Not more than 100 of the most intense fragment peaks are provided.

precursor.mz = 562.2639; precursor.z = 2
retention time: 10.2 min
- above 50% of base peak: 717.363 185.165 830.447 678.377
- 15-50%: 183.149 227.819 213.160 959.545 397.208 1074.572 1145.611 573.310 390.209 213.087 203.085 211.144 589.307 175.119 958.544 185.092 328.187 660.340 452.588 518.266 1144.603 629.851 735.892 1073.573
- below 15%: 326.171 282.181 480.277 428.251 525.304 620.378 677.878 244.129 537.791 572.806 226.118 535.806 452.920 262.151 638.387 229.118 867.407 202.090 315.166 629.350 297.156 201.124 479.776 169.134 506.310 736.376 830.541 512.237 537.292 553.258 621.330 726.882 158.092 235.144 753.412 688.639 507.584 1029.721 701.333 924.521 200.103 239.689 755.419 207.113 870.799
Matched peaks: 175.119 is y1; 506.310 is y4; 621.330 is y5; 736.376 is y6; 867.407 is y7; 158.092 is y1-NH3; 553.258 is precursor-H2O^2
Possible sequences:
1. QQMDDFAIR | 90%
Modified residues: none
Formula: C47H74N14O16S
Theoretical neutral mass: 1122.5128 Da
Precursor error: +0.4 ppm
Intensity explained: 4%
Bonds covered: 5 of 8
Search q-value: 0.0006
Neutral mass: 1122.513 Da

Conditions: Cleaved with trypsin. These spectra were measured on Orbitrap Exploris 240.